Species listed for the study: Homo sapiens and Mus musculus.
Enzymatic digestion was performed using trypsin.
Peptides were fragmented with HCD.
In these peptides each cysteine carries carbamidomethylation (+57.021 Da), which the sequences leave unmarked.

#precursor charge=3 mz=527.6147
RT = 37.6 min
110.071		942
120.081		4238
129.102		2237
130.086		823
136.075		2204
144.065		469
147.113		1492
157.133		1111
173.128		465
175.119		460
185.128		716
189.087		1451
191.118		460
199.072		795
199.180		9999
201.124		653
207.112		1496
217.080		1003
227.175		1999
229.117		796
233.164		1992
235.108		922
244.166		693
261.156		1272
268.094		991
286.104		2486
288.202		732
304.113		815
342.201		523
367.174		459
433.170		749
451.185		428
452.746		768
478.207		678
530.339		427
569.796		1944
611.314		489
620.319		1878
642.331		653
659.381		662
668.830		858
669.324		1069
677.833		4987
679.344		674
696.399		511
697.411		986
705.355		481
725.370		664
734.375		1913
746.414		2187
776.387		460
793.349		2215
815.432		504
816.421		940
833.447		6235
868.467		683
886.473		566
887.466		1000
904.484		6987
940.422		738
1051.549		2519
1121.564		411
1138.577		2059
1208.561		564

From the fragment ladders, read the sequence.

For the precursor at m/z 527.6147 in charge state 3+, the neutral mass is 1579.822 Da.

The y ladder begins at 19.018 (water plus a proton) and is read from the C-terminus:
y1 147.113: +128.095 = K
y2 261.156: +114.043 = N
y4 530.339: +269.183 = a gap that fits L/I + R (order open)
y5 659.381: +129.042 = E
y6 746.414: +87.033 = S
y7 833.447: +87.033 = S
y8 904.484: +71.037 = A
y9 1051.549: +147.065 = F
y10 1138.577: +87.028 = S
Last y -> MH+ (whole peptide): 442.25 = an unassigned stretch

With a proton (1.007) as the starting point, the b ladder from the N-terminus reads:
b2 227.175: +226.168 = maybe L/I + L/I
b3 342.201: +115.026 = D

Across the two ladders, b 342.201 to the complement of y 1138.577: 101.06 = T

Reading, N- to C-terminus: [226.168]DTSFASSE[269.183]NK (unresolved stretches are given as masses).

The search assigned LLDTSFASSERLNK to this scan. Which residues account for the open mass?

Gap 226.168 -> LL (226.168)
Gap 269.183 -> RL (269.185)
Peptide mass: 1579.821 Da (calculated).

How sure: near certain, 99%
Peak identities: 120.08: Imm-F | 129.10: y1-H2O | 130.09: y1-NH3 | 147.11: y1 | 189.09: TS internal | 199.07: DT-H2O internal | 199.18: a2 | 201.12: LD-CO internal | 207.11: SF-CO internal | 217.08: DT internal | 227.18: b2 | 229.12: LD internal | 235.11: SF internal | 261.16: y2 | 286.10: DTS-H2O internal | 304.11: DTS internal | 342.20: b3 | 451.19: DTSF internal | 452.75: y8 2+ | 530.34: y4 | 569.80: y10 2+ | 611.31: y11-H2O 2+ | 620.32: y11 2+ | 659.38: y5 | 668.83: y12-H2O 2+ | 669.32: y12-NH3 2+ | 677.83: y12 2+ | 725.37: y13-H2O 2+ | 734.38: y13 2+ | 746.41: y6 | 815.43: y7-H2O | 816.42: y7-NH3 | 833.45: y7 | 886.47: y8-H2O | 904.48: y8 | 1051.55: y9 | 1121.56: y10-NH3 | 1138.58: y10